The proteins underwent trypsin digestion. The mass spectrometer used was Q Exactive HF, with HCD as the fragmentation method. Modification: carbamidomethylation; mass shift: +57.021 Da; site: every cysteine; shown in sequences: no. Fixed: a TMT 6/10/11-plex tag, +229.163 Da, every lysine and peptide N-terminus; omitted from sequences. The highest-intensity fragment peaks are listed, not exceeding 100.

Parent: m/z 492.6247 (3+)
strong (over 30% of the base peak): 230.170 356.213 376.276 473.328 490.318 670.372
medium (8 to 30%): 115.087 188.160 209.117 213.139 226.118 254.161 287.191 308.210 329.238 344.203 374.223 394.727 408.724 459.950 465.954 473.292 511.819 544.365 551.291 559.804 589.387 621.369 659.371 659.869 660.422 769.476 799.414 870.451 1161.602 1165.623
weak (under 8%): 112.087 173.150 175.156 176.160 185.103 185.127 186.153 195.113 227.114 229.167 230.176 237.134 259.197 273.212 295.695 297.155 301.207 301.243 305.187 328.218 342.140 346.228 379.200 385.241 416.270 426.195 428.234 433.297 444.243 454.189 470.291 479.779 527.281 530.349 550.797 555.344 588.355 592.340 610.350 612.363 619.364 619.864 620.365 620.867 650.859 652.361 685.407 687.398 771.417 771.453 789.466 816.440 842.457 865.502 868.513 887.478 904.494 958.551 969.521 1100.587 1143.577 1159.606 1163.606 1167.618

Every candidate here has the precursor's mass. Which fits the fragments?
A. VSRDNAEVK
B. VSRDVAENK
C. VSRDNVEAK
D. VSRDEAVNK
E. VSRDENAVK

Chosen: D (VSRDEAVNK).

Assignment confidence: secure
Explained peaks: y1 at 376.28; y2 at 490.32; y3 at 589.39; y4 at 660.42; y5 at 789.47; y6 at 904.49; b1 at 329.24; b2 at 416.27; b4 at 687.40; b4 2+ at 344.20; b5 at 816.44; b5 2+ at 408.72; b6 at 887.48; b6 2+ at 444.24; b8 at 1100.59; b8 2+ at 550.80; y2-NH3 at 473.29; y5-H2O at 771.45; b3-NH3 at 555.34; b4-NH3 at 670.37; b5-NH3 at 799.41; b6-NH3 at 870.45; b7-NH3 at 969.52; a1 at 301.24; immonium R-NH3 at 112.09; whole tag at 230.17